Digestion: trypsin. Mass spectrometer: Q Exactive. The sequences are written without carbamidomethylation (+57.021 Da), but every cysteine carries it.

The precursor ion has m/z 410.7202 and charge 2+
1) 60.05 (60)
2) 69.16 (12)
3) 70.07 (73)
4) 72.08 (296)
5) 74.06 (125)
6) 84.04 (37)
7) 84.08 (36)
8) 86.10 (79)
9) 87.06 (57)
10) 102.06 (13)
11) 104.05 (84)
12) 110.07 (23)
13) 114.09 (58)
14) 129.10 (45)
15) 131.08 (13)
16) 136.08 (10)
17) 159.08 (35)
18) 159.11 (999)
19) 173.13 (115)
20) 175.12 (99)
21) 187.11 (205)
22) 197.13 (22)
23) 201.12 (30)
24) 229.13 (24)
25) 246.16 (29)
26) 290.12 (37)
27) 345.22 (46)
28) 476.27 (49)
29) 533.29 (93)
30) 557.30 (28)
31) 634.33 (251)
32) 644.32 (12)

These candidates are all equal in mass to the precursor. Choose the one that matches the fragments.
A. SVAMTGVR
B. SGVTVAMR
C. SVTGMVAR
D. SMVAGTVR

C fits best.

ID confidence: very high
Annotated peaks:
mz,ion
60.05,a1
72.08,Imm-V
74.06,Imm-T
104.05,Imm-M
131.08,TG-CO internal
159.08,TG internal
159.11,a2
173.13,VT-CO internal
175.12,y1
187.11,b2
201.12,VT internal
229.13,y2-NH3
246.16,y2
290.12,TGM internal
345.22,y3
476.27,y4
533.29,y5
634.33,y6